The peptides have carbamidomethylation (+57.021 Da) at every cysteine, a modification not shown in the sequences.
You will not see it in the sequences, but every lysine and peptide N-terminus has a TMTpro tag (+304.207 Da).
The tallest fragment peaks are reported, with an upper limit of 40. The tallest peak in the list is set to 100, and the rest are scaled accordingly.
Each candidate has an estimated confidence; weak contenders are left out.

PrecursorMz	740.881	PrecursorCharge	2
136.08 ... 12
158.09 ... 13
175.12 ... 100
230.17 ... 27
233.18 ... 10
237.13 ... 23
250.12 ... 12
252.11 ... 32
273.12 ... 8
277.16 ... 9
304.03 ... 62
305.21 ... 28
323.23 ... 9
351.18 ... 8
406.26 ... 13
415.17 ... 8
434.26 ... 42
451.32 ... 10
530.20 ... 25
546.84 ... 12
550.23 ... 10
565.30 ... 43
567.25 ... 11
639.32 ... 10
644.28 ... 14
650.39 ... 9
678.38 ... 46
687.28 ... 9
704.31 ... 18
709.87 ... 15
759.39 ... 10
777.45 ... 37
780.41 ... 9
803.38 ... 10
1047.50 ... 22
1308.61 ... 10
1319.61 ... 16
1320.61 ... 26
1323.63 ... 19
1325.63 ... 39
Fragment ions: 175.12 is y1+ +R; 567.25 is y4+ +NYD; 704.31 is y5+ +H; 803.38 is y6+ +V; 1047.50 is y8+ +MI; 434.26 is b1+ +E; 565.30 is b2+ +M; 678.38 is b3+ +I; 777.45 is b4+ +V; 158.09 is y1-NH3+; 273.12 is y2-NH3+; 550.23 is y4-NH3+; 687.28 is y5-NH3+; 406.26 is a1+; 650.39 is a3+; 237.13 is internal VH; 252.11 is internal HN; 351.18 is internal VHN; 415.17 is internal HNY; 530.20 is internal HNYD; 136.08 is immonium Y; 305.21 is whole tag
Candidate peptides:
1) EMIVHNYDR (prob. 0.99)
Modifications: only the fixed ones | Calculated monoisotopic mass: 1479.7465 Da | Matched intensity: 63% | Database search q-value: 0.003 | Protein match: Microsomal triglyceride transfer protein large subunit (Mttp, D4A1W8) | Residues: 599-607 | Organism: Rattus norvegicus | Residues whose order the peaks leave open: N6-D8

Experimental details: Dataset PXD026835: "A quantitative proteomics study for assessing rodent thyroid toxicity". The biological material was derived from Rattus norvegicus. Enzyme: trypsin. Spectra from Q Exactive HF, fragmentation method HCD.